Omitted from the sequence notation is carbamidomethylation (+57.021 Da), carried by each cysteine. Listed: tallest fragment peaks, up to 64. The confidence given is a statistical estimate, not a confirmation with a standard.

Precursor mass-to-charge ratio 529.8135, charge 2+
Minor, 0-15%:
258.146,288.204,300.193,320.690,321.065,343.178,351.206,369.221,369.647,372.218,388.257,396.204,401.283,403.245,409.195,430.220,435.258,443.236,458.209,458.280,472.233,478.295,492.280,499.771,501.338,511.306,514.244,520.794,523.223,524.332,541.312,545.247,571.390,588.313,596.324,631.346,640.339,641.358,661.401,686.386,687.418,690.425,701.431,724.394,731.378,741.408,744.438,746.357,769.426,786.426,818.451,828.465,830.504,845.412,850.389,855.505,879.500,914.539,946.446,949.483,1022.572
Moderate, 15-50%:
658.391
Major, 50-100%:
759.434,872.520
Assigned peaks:
| m/z | ion |
|---|---|
| 288.204 | y2 |
| 401.283 | y3 |
| 658.391 | y5 |
| 759.434 | y6 |
| 872.520 | y7 |
| 300.193 | b3 |
| 641.358 | y5-17 |
| 320.690 | y5-18^2 |
| 855.505 | y7-17 |
| 640.339 | b6-18 |
Putative IDs:
* SVLTQELLR | 99%
Modifications: none; Monoisotopic mass: 1057.6132 Da; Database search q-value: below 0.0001; Protein: Uncharacterized protein (SAMN05444388_111126, A0A1M5TGS5); Residues: 48-56; Species: Flavobacterium johnsoniae

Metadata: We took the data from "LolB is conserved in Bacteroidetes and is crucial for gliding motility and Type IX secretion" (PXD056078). The analysed material came from Flavobacterium johnsoniae. Proteolysis: trypsin. The experiment used timsTOF Pro as its mass spectrometer.